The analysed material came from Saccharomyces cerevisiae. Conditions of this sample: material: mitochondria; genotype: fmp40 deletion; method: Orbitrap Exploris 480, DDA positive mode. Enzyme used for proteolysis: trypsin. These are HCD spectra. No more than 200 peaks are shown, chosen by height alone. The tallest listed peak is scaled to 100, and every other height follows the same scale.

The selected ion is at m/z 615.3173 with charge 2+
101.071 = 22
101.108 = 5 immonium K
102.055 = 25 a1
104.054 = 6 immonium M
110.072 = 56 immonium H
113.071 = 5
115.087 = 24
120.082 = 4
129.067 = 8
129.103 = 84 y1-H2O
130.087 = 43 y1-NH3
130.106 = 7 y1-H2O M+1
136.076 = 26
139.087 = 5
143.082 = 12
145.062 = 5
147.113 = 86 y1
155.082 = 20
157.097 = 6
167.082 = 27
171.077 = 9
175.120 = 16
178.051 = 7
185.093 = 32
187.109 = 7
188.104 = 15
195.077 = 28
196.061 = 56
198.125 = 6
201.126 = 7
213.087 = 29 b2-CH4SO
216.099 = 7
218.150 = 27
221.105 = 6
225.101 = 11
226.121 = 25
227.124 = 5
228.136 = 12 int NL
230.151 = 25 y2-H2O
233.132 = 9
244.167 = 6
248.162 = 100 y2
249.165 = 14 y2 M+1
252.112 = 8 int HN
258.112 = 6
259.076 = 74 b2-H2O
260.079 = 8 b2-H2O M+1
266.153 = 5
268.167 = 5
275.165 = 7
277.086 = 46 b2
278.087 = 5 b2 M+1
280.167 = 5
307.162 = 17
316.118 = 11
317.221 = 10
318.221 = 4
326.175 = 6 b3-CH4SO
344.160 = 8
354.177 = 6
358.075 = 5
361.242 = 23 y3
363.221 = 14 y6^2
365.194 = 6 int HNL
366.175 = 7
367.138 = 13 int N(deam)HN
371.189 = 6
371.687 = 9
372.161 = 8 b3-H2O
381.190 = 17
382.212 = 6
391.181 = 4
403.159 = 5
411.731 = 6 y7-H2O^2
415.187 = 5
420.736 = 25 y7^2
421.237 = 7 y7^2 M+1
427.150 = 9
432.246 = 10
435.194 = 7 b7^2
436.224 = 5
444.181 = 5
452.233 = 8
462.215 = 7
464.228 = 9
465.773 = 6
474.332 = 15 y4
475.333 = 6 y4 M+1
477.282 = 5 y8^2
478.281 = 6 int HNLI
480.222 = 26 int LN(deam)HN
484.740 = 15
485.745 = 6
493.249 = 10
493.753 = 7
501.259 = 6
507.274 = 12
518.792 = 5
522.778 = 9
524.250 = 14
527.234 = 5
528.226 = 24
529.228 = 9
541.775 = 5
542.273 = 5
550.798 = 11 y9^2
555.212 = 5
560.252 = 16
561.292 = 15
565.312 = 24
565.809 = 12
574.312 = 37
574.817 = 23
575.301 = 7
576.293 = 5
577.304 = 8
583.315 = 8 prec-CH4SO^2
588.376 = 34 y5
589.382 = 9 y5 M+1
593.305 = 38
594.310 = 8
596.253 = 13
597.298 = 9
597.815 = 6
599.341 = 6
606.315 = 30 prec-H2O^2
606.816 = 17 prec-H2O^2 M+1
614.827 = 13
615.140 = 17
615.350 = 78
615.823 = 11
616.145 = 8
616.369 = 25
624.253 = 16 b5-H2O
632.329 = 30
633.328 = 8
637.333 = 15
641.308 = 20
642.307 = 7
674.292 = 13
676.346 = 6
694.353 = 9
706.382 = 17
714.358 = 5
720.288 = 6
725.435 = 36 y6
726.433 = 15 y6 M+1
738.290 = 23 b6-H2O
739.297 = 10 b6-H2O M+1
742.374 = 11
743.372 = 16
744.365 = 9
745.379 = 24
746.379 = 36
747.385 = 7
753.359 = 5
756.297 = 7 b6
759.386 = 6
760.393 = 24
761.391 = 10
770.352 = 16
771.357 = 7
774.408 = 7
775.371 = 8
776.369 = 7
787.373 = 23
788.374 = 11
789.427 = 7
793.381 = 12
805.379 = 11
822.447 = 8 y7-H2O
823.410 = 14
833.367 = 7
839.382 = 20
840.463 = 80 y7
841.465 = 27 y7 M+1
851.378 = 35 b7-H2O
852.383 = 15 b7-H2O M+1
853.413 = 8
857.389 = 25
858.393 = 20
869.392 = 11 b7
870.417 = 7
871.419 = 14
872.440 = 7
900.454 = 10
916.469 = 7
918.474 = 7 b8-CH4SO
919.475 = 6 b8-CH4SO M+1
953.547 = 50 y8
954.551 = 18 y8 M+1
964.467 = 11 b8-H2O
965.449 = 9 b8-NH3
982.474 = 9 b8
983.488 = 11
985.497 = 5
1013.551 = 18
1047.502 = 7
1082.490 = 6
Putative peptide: EM(ox)LN(deam)HNLITK - 99%
Modifications: oxidation on M2 and deamidation on N4; Molecular formula: C52H88N14O18S; Calculated monoisotopic mass: 1228.6122 Da; Precursor error: +6.4 ppm; Protein: Succinate--CoA ligase [ADP-forming] subunit beta, mitochondrial (LSC2, P53312); Organism: Saccharomyces cerevisiae; Residues the ladder does not order: none